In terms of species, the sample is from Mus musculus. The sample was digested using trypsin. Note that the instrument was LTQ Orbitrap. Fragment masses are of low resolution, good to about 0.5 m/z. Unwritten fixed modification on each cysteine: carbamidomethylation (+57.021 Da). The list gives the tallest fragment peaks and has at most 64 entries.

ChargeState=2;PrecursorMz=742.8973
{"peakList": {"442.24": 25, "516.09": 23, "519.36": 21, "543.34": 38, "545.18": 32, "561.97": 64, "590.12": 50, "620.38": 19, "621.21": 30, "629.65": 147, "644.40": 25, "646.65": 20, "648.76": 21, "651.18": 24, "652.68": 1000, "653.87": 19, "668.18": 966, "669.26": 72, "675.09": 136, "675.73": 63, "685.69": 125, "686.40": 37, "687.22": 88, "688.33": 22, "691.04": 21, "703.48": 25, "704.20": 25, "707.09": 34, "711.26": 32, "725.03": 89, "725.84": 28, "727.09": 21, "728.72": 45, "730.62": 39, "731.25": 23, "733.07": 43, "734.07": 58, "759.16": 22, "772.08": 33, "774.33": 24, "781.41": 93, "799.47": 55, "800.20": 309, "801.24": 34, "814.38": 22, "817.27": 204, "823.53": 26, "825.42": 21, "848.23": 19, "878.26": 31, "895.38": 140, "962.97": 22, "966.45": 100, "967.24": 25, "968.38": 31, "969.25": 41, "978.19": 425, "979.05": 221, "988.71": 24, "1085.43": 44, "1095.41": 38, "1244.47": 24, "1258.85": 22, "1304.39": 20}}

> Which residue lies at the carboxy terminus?
R (arginine).

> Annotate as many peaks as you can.
y3 442.24
y5 668.18
y6 781.41
y7 895.38
y8 966.45
y9 1095.41
y10++ 629.65
b4 519.36
b5 590.12
b6 704.20
b7 817.27
y5-NH3 651.18
y7-NH3 878.26
b6-NH3 687.22
b7-H2O 799.47
b7-NH3 800.20
y5 isotope 669.26
b6-NH3 isotope 688.33
b7-NH3 isotope 801.24

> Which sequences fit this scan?
LLYEANLPENFR[Label:13C(6)] (0.99)

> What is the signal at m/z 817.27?
Peak m/z 817.27 -> b7: the first 7 residues (LLYEANL), charge 1+.